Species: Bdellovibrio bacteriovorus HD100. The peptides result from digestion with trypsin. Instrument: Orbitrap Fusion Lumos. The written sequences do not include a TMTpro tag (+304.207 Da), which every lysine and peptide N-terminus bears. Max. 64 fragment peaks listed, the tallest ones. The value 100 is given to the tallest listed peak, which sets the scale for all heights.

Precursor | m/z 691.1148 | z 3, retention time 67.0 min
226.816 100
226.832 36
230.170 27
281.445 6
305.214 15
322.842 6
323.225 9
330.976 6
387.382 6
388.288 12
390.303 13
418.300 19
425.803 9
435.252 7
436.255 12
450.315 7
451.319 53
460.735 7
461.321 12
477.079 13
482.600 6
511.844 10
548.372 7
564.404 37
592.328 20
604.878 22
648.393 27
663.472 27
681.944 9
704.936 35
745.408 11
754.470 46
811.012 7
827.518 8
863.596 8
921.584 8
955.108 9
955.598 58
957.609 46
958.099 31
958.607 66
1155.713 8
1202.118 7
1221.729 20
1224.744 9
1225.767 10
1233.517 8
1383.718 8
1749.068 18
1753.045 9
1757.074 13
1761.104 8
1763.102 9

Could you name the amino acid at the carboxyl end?
Lysine (K).

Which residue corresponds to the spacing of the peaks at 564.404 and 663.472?
The gap is 99.068, which matches valine (V), residue mass 99.068.

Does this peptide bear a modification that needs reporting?
No modification to report.

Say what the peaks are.
- 451.319: y_1
- 564.404: y_2
- 663.472: y_3
- 1221.729: y_9
- 827.518: y_10++
- 418.300: b_1
- 425.803: b_2++
- 461.321: b_3++
- 511.844: b_4++
- 604.878: b_6++
- 648.393: b_7++
- 704.936: b_8++
- 754.470: b_9++
- 811.012: b_10++
- 390.303: a_1
- 305.214: tag ion

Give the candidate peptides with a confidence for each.
IKATGESIVLK, probability 0.99

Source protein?
ABC-type transporter (Bd2207, Q6ML16), residues 154 to 164.